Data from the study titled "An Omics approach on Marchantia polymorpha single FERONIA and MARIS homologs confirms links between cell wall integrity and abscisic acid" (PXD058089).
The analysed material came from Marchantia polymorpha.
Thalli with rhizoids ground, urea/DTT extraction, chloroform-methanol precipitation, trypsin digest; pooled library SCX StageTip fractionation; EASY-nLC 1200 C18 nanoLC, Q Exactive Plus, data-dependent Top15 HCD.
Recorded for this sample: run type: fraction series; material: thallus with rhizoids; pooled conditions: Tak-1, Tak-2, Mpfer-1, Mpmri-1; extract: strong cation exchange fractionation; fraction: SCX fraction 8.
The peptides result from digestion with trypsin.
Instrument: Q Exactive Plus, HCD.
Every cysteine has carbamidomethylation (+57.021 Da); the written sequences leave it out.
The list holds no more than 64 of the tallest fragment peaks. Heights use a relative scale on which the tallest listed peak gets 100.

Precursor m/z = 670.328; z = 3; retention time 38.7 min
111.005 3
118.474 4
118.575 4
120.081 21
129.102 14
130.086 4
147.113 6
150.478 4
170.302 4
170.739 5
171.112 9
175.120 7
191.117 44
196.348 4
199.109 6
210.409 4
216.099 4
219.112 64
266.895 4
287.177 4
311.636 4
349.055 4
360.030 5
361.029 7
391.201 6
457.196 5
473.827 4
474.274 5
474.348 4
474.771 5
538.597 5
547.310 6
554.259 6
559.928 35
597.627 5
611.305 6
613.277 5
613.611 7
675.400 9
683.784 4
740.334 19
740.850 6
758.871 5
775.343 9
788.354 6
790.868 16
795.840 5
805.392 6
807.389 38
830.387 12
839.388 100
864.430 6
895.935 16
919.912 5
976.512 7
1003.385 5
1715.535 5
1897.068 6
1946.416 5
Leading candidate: AFLPTEESEQSDKRPM[+15.9949]K
ID confidence: 0.99
Modified residues: oxidation on M16 | Calculated monoisotopic mass: 2007.9572 Da | Explained intensity: 71% | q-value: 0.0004 | Organism: Marchantia polymorpha | Residues whose order the peaks leave open: A1-F2, S8-D12, P15-M16
Identified fragments:
m/z 120.081: imm F
m/z 129.102: y1-18
m/z 130.086: y1-17
m/z 147.113: y1
m/z 171.112: int(PT-28)
m/z 191.117: a2
m/z 199.109: int(PT)
m/z 216.099: int(QS)
m/z 219.112: b2
m/z 391.201: y3
m/z 457.196: int(PTEE)
m/z 547.310: y4
m/z 559.928: y14^3
m/z 597.627: y15^3
m/z 611.305: y10^2
m/z 675.400: y5
m/z 740.334: y12^2
m/z 758.871: y13-64^2
m/z 790.868: y13^2
m/z 807.389: y14-64^2
m/z 830.387: y14-18^2
m/z 839.388: y14^2
m/z 895.935: y15^2